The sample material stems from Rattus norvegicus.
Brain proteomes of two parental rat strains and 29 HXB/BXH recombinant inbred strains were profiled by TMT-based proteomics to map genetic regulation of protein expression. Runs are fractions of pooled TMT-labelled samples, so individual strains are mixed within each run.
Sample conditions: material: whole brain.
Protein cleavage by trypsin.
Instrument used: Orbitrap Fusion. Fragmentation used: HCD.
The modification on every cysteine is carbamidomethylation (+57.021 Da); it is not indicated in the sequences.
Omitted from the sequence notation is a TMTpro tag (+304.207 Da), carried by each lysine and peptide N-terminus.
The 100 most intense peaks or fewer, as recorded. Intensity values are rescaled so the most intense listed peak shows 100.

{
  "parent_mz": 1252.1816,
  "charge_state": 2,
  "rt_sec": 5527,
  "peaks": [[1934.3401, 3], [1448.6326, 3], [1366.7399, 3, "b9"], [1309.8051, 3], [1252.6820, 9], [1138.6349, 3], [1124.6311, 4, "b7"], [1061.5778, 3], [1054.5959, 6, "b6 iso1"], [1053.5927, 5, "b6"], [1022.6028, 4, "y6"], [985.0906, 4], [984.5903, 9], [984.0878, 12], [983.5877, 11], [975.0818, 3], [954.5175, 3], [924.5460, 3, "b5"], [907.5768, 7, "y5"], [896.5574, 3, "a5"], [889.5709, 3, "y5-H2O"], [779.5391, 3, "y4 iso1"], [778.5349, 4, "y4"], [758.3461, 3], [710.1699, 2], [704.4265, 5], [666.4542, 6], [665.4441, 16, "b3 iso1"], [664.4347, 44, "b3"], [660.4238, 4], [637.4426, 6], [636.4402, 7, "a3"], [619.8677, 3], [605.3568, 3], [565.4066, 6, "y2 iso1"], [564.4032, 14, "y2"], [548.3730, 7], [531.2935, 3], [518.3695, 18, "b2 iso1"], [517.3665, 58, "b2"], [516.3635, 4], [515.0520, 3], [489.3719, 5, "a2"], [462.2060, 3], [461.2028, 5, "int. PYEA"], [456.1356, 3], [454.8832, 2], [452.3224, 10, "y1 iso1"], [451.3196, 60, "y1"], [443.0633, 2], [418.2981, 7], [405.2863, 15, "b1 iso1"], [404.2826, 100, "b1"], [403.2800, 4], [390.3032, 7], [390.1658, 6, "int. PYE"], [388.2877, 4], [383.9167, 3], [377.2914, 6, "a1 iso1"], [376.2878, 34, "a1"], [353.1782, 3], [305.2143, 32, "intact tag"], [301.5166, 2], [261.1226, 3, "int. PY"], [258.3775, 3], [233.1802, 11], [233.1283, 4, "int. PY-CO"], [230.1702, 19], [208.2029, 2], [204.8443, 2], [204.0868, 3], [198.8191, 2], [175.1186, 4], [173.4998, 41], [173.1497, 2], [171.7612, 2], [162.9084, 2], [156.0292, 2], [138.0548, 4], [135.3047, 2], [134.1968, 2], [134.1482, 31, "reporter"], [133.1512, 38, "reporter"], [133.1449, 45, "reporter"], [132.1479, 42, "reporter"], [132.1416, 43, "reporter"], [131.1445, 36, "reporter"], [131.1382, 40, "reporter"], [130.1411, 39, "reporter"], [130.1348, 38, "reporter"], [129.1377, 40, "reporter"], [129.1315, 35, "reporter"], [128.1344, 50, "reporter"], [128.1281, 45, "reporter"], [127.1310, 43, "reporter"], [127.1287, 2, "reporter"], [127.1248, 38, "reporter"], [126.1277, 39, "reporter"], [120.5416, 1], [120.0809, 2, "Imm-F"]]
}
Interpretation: VIFPYEAQNDDELTIK (almost certain, 99%)
Mods: only the fixed ones
Formula: C102[13C]14H181N21[15N]4O35
Calculated mass: 2502.3503 Da
Backbone bonds with an ion: 12 of 15
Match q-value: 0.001
Residues whose order the peaks leave open: P4-Y5, Q8-N9, L13-T14